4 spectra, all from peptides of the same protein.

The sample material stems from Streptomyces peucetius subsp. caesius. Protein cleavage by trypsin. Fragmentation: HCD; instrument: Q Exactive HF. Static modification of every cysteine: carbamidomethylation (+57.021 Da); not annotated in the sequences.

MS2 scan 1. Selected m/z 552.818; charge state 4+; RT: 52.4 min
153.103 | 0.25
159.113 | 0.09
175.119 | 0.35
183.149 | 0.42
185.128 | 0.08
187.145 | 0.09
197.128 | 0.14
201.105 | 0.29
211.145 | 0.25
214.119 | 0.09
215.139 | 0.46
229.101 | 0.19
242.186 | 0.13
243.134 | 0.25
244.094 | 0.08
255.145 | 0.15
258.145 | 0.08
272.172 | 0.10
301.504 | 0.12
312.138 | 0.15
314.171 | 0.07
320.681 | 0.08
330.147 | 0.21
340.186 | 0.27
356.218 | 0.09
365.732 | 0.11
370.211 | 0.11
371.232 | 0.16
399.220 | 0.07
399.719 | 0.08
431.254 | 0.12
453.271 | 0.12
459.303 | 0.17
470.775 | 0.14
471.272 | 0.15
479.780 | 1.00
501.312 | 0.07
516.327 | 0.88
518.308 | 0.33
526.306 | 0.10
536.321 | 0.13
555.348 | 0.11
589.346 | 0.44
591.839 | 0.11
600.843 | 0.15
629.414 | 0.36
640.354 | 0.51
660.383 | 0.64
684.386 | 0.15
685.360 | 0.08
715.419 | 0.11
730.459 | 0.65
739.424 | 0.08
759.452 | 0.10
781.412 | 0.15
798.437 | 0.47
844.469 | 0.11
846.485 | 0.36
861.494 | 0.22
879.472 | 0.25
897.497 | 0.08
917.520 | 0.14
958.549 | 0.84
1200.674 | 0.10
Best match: LKELAENPIELPMTIGGVKR
Reliability: secure
Ion assignments: 175.119 [y1], 459.303 [y4], 516.327 [y5], 629.414 [y6], 730.459 [y7], 365.732 [y7++], 861.494 [y8], 431.254 [y8++], 958.549 [y9], 479.780 [y9++], 536.321 [y10++], 1200.674 [y11], 600.843 [y11++], 242.186 [b2], 371.232 [b3], 555.348 [b5], 684.386 [b6], 798.437 [b7], 399.719 [b7++], 844.469 [y8-NH3], 470.775 [y9-H2O++], 471.272 [y9-NH3++], 591.839 [y11-H2O++], 781.412 [b7-NH3], 183.149 [internal PI-CO], 185.128 [internal LA], 187.145 [internal TI-CO], 197.128 [internal TI-H2O], 201.105 [internal PM-CO], 211.145 [internal PI], 214.119 [internal GGV], 215.139 [internal TI], 229.101 [internal PM], 243.134 [internal EL], 244.094 [internal EN], 258.145 [internal KE], 312.138 [internal PMT-H2O], 314.171 [internal ELA], 330.147 [internal PMT], 340.186 [internal PIE], 356.218 [internal IEL], 453.271 [internal PIEL]

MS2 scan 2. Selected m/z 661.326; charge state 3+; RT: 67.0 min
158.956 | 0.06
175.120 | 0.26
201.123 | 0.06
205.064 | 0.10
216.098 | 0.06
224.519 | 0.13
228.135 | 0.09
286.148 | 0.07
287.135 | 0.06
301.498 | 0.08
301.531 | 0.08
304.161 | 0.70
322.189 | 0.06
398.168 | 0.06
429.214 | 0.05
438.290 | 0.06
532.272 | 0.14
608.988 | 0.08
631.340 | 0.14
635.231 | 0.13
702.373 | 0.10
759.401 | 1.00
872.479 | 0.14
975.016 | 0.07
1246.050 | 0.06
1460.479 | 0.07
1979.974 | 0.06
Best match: M[+15.9949]GDVTDLTNFIGAVIDER
Reliability: secure
Ion assignments: 175.120 [y1], 304.161 [y2], 532.272 [y4], 631.340 [y5], 702.373 [y6], 759.401 [y7], 872.479 [y8], 205.064 [b2], 635.231 [b6], 286.148 [y2-H2O], 287.135 [y2-NH3], 201.123 [internal VT], 216.098 [internal TN], 228.135 [internal GAV]

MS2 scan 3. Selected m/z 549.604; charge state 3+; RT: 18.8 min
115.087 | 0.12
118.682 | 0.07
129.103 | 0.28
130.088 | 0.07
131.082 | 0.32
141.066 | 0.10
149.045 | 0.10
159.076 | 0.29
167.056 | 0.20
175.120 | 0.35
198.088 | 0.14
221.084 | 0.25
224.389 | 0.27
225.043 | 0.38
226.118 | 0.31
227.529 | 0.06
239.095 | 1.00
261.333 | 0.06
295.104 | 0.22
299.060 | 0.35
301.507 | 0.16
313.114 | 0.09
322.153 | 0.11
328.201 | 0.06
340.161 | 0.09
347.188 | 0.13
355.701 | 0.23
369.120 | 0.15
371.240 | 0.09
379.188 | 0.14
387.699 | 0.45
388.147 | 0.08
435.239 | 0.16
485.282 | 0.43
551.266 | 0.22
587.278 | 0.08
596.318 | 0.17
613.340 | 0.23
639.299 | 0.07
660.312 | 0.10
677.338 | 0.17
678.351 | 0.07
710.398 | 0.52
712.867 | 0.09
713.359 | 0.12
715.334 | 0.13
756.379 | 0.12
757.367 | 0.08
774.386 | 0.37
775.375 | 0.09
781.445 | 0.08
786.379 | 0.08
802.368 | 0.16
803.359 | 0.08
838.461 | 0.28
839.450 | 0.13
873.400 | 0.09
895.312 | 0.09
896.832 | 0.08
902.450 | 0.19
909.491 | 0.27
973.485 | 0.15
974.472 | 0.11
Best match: ASGTNDKAGAPQNLM[+15.9949]R
Reliability: secure
Ion assignments: 175.120 [y1], 322.153 [y2], 435.239 [y3], 677.338 [y5], 774.386 [y6], 387.699 [y6++], 902.450 [y8], 973.485 [y9], 159.076 [b2], 802.368 [b9], 873.400 [b10], 371.240 [y3-CH4SO], 485.282 [y4-CH4SO], 613.340 [y5-CH4SO], 660.312 [y5-NH3], 710.398 [y6-CH4SO], 757.367 [y6-NH3], 355.701 [y6-CH4SO++], 379.188 [y6-NH3++], 909.491 [y9-CH4SO], 141.066 [b2-H2O], 198.088 [b3-H2O], 131.082 [a2], 226.118 [internal GAP], 340.161 [internal PQN], 388.147 [internal GTND]

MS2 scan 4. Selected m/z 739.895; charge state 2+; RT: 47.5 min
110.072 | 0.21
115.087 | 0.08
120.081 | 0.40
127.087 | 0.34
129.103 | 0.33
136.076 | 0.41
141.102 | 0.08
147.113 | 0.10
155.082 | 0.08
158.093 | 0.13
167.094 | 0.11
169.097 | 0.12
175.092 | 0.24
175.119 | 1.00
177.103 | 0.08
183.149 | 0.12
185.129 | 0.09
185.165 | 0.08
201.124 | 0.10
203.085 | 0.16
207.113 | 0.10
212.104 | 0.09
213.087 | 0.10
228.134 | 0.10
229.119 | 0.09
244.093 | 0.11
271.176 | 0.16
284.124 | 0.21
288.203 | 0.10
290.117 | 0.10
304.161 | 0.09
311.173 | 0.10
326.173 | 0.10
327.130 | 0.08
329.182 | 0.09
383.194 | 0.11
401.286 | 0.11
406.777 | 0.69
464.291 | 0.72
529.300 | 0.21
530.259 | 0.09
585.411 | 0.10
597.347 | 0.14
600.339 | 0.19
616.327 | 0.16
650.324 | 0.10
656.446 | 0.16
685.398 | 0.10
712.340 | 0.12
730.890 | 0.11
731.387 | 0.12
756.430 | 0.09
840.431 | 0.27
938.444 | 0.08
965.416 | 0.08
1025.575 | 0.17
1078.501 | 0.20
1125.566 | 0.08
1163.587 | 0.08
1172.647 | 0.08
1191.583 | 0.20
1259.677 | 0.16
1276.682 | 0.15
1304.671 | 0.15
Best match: AMSFDDRAAIILR
Reliability: secure
Ion assignments: 175.119 [y1], 288.203 [y2], 401.286 [y3], 585.411 [y5], 656.446 [y6], 406.777 [y7++], 464.291 [y8++], 203.085 [b2], 290.117 [b3], 965.416 [b9], 1078.501 [b10], 1191.583 [b11], 1304.671 [b12], 158.093 [y1-NH3], 271.176 [y2-NH3], 1025.575 [y9-NH3], 1172.647 [y10-NH3], 1259.677 [y11-NH3], 175.092 [a2], 1163.587 [a11], 730.890 [precursor-H2O++], 731.387 [precursor-NH3++], 185.129 [internal AI], 120.081 [imm. F]

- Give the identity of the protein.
  L-glutamate gamma-semialdehyde dehydrogenase (pruA, A0ABY6IC57).

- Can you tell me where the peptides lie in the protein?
  LKELAENPIELPMTIGGVKR (32-51), AMSFDDRAAIILR (97-109), MGDVTDLTNFIGAVIDER (358-375), ASGTNDKAGAPQNLMR (505-520).

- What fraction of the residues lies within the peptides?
  67 out of 543 residues (12%).